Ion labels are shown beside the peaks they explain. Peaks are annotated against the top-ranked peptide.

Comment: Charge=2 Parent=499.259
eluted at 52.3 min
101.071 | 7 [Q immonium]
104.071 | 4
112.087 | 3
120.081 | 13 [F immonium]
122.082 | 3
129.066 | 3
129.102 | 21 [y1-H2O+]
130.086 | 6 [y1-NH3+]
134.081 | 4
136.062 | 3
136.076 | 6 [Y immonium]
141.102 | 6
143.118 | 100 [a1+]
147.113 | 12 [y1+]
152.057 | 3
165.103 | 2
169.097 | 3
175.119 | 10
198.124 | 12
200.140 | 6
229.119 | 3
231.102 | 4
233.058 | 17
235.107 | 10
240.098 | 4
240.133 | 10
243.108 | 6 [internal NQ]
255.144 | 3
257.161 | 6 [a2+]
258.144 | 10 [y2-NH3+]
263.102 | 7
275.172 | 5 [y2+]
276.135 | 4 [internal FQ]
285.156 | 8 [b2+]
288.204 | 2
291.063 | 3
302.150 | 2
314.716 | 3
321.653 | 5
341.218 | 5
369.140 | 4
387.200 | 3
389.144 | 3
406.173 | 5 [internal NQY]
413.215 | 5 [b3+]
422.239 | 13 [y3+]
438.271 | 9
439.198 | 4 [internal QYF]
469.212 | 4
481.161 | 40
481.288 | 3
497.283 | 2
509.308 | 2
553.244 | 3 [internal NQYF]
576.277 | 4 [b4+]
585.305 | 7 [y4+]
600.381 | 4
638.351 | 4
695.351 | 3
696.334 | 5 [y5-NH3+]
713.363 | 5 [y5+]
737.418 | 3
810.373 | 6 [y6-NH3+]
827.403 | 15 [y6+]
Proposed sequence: (cam)-LNQYFQK (confidence 0.90)
PTMs: carbamidomethylation on the N-terminus
Chemical formula: C46H68N12O13
Cleavages seen: 6 of 6
Protein: ATP-dependent RNA helicase A (DHX9, Q08211)
Observed mass: 996.503 Da

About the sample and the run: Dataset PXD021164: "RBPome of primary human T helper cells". Organism: Homo sapiens. Conditions of this sample: material: CD4+ T helper cells (TH0 culture); treatment: UV crosslinking; extract: oligo-dT RNA interactome capture eluate, RNase treated. The peptides result from digestion with trypsin. Precursors were fragmented using HCD; instrument: Q Exactive HF.